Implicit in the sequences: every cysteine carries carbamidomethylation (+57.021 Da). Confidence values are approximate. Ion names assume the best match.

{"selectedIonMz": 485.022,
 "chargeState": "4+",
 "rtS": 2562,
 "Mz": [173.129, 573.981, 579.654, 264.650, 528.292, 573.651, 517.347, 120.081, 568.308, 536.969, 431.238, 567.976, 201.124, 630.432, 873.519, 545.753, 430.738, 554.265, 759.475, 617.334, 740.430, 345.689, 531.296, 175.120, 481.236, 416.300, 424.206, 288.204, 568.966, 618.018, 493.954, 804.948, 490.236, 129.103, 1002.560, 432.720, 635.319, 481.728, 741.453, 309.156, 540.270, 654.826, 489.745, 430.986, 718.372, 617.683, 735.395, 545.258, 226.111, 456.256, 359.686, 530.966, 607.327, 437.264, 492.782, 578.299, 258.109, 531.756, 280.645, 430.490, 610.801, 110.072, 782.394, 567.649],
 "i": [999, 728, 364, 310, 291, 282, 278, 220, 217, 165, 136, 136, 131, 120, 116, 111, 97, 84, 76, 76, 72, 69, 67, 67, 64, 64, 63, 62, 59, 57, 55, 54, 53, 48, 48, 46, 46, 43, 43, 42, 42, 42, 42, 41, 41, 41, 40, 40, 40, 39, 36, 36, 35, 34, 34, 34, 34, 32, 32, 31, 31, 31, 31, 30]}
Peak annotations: 175.120: y1 +R | 288.204: y2 +L | 416.300: y3 +K | 517.347: y4 +T | 630.432: y5 +I | 759.475: y6 +E | 873.519: y7 +N | 437.264: y7++ | 1002.560: y8 +E | 456.256: y11+++ +RAH | 740.430: y12++ +L | 493.954: y12+++ | 804.948: y13++ +E | 536.969: y13+++ | 579.654: y14+++ +Q | 201.124: b2 +SL | 492.782: y8-H2O++ | 173.129: a2 | 258.109: internal-QE | 110.072: imm H
Rank 1: SLQELRAHENEITKLR, probability 99%
Mods: none; Theoretical neutral mass: 1936.0490 Da; Explained intensity: 41%; Bond coverage: 12 of 15; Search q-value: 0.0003; Protein match: Decorin (DCN, A0A6J0S9P1); Position in protein: 149-164; Species: Pogona vitticeps; Order taken from the database: S1-L2, R6-H8

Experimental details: Species in the dataset: Anolis carolinensis and Pogona vitticeps. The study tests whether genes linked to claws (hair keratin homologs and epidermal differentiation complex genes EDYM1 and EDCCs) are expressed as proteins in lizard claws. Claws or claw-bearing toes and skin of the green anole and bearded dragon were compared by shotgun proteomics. Digestion enzyme: trypsin. MS/MS on Orbitrap Exploris 480, fragmentation by HCD.